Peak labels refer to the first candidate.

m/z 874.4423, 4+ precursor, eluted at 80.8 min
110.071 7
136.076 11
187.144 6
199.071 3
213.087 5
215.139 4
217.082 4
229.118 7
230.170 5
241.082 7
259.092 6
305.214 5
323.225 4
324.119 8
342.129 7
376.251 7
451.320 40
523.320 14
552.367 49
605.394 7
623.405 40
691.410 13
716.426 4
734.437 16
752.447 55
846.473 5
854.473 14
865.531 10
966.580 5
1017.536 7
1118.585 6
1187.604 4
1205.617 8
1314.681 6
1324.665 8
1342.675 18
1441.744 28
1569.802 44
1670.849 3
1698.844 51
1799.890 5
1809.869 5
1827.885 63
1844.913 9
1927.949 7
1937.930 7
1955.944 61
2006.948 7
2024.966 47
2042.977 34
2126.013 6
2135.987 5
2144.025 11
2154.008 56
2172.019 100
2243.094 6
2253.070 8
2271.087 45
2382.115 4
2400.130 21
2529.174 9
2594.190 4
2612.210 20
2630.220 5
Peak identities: {"451.320": "y1 +K[TMTpro]", "552.367": "y2 +T", "623.405": "y3 +A", "752.447": "y4 +E", "865.531": "y5 +I", "966.580": "y6 +T", "376.251": "b1 +[TMTpro]-A", "523.320": "b2 +F", "691.410": "b4 +PA", "854.473": "b5 +Y", "1017.536": "b6 +Y", "1118.585": "b7 +T", "1205.617": "b8 +S", "1342.675": "b9 +H", "1441.744": "b10 +V", "1569.802": "b11 +Q", "1698.844": "b12 +E", "1827.885": "b13 +E", "1955.944": "b14 +Q", "2042.977": "b15 +S", "2172.019": "b16 +E", "2271.087": "b17 +V", "2400.130": "b18 +E", "2529.174": "b19 +E", "2630.220": "b20 +T", "605.394": "y3-H2O", "734.437": "y4-H2O", "1187.604": "b8-H2O", "1324.665": "b9-H2O", "1809.869": "b13-H2O", "1937.930": "b14-H2O", "2024.966": "b15-H2O", "2154.008": "b16-H2O", "2253.070": "b17-H2O", "2382.115": "b18-H2O", "2612.210": "b20-H2O", "1314.681": "a9", "1670.849": "a12", "1799.890": "a13", "1927.949": "a14", "2144.025": "a16", "2243.094": "a17", "187.144": "int. TI-CO", "199.071": "int. SE-H2O", "215.139": "int. TI", "217.082": "int. SE", "229.118": "int. EV", "241.082": "int. EE-H2O", "259.092": "int. EE", "110.071": "Imm-H", "136.076": "Imm-Y", "305.214": "intact tag"}
Possible identities:
  [TMTpro]-AFPAYYTSHVQEEQSEVEETIEATK[TMTpro] | 0.99
PTMs: a TMTpro tag on the N-terminus and a TMTpro tag on K25 | Molecular formula: C143[13C]14H238N32[15N]4O53 | Mass error: +0.4 ppm | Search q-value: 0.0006 | Taxon: Rattus norvegicus | Precursor neutral mass: 3493.740 Da

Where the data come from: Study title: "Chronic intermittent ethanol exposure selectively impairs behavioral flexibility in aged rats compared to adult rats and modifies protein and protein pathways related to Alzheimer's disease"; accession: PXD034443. The biological source of the sample is Rattus norvegicus. Experimental condition: material: hippocampus; time: aged (70 weeks old at start); tmt mix: ethanol gavage and water gavage rats; fraction: 19. Peptides were produced with trypsin as the protease. The spectra were recorded on Q Exactive HF.